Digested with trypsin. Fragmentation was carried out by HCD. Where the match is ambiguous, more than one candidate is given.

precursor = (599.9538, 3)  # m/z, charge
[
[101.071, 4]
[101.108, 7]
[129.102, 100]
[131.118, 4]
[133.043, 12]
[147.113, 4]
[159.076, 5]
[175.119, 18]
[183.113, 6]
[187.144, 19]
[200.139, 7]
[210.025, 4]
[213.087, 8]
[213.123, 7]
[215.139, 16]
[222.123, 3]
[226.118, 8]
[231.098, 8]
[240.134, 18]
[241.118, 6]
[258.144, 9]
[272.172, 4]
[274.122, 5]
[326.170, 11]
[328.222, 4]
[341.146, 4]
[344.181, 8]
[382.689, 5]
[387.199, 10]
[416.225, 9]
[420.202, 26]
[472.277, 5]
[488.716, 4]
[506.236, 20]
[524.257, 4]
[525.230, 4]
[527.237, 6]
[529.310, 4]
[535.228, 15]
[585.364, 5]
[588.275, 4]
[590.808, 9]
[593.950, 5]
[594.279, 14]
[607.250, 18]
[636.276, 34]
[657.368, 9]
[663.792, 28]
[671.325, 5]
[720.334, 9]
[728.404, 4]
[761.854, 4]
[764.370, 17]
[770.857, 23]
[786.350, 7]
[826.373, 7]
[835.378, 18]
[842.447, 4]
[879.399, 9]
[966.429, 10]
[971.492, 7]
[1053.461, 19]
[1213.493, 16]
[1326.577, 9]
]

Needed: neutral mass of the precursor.
1796.840 Da. Working: subtract the proton mass 1.00728 from the m/z, then multiply by 3.

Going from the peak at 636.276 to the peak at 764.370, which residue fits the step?
Gap of 128.094 observed, consistent with residue mass 128.095 for lysine (K).

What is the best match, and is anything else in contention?
KETILC(+57.02)SSDKTDMNR (very strong, 99%)

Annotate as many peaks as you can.
m/z 175.119: y1 +R
m/z 420.202: y3 +MN
m/z 535.228: y4 +D
m/z 636.276: y5 +T
m/z 764.370: y6 +K
m/z 382.689: y6++
m/z 879.399: y7 +D
m/z 966.429: y8 +S
m/z 1053.461: y9 +S
m/z 527.237: y9++
m/z 1213.493: y10 +C(+57.02)
m/z 607.250: y10++
m/z 1326.577: y11 +L
m/z 663.792: y11++
m/z 720.334: y12++ +I
m/z 770.857: y13++ +T
m/z 835.378: y14++ +E
m/z 258.144: b2 +KE
m/z 472.277: b4 +TI
m/z 585.364: b5 +L
m/z 761.854: y13-H2O++
m/z 826.373: y14-H2O++
m/z 240.134: b2-H2O
m/z 241.118: b2-NH3
m/z 101.108: a1
m/z 593.950: precursor-H2O+++
m/z 594.279: precursor-NH3+++
m/z 187.144: internal TI-CO
m/z 213.087: internal ET-H2O
m/z 215.139: internal TI
m/z 231.098: internal ET
m/z 274.122: internal LC(+57.02)
m/z 326.170: internal ETI-H2O
m/z 328.222: internal TIL
m/z 344.181: internal ETI
m/z 133.043: imm. C(cam)

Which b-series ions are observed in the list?
b2, b4 and b5.

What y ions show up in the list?
y1, y3, y4, y5, y6, y7, y8, y9, y10, y11, y12, y13 and y14.

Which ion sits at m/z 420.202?
The ion at m/z 420.202 is y3, corresponding to the last 3 residues (MNR), charge 1+.

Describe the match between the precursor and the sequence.
Calculated m/z: 599.9538; error: -0.1 ppm.